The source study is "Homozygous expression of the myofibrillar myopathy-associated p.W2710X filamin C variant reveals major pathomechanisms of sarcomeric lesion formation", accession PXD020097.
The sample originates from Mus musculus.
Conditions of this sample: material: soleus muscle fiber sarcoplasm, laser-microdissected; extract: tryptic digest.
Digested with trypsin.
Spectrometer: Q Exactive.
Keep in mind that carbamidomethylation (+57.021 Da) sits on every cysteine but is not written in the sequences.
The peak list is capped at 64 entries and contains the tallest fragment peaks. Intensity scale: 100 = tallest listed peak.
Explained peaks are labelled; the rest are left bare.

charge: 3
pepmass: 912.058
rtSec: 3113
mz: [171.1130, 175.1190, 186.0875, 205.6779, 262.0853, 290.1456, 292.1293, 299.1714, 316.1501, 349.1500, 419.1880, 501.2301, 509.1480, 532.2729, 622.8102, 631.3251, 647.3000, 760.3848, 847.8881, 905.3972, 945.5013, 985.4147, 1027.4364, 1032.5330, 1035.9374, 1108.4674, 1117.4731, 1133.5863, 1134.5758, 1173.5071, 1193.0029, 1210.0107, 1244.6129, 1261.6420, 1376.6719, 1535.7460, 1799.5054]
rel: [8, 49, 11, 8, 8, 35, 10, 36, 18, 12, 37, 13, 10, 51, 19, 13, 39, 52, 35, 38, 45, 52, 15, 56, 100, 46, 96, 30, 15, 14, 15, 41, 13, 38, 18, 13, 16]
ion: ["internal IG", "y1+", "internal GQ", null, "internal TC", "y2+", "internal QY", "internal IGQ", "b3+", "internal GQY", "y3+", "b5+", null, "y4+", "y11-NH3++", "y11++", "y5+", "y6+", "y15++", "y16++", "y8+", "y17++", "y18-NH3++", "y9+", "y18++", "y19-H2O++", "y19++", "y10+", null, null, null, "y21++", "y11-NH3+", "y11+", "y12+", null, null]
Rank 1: SDIGQYTCDCGTDQTSGKLDIEDR [99%]
Mods: only the fixed ones; Chemical formula: C108H172N32O47S2; Intensity explained: 92%; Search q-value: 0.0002; From protein: Titin (Ttn, A2ASS6); Protein's organism: Mus musculus